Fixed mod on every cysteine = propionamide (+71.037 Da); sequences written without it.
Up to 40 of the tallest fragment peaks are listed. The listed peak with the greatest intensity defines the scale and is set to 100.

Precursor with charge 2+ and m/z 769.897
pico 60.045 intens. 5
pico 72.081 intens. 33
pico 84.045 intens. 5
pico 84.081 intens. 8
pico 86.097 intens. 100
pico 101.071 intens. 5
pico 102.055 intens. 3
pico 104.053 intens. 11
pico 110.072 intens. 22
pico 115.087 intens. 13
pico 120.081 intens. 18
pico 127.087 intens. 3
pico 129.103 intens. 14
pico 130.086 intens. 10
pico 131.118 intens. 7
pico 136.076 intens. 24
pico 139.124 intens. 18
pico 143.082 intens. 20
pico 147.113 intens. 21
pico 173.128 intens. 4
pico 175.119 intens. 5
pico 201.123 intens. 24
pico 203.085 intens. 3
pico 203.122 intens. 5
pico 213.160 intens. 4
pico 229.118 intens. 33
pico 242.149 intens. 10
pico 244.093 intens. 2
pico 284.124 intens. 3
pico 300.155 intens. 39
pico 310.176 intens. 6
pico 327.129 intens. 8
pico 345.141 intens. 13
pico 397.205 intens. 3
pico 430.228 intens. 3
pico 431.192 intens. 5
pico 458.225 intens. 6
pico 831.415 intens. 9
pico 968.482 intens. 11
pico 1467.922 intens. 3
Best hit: [Carbamyl]-VSDILHSIFSSYK [probable]
PTMs: carbamylation on the N-terminus; Calculated mass: 1537.7777 Da; Explained intensity: 76%; Bonds covered: 8 of 12; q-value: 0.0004; Protein: Importin-5 (IPO5, O00410); Species: Homo sapiens; Measured neutral mass: 1537.779 Da; Order taken from the database: S2-D3, S7-S10
What each peak is: {"147.113": "y1", "310.176": "y2", "397.205": "y3", "831.415": "y7", "968.482": "y8", "143.082": "b1", "345.141": "b3", "458.225": "b4", "129.103": "y1-H2O", "130.086": "y1-NH3", "327.129": "b3-H2O", "115.087": "a1", "430.228": "a4", "173.128": "SI-CO internal", "201.123": "SI internal", "229.118": "DI internal", "60.045": "immonium S", "72.081": "immonium V", "84.081": "immonium K-NH3", "86.097": "immonium L/I", "110.072": "immonium H", "120.081": "immonium F", "136.076": "immonium Y"}

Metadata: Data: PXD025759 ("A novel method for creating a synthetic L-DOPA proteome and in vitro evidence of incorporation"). Sample source (organism): Homo sapiens. Conditions of this sample: strain: SH-SY5Y; material: cell lysate tryptic digest (pooled, untreated cells); treatment: none (unconverted control digest); dose: none. Digestion enzyme: trypsin. Acquisition instrument: Q Exactive.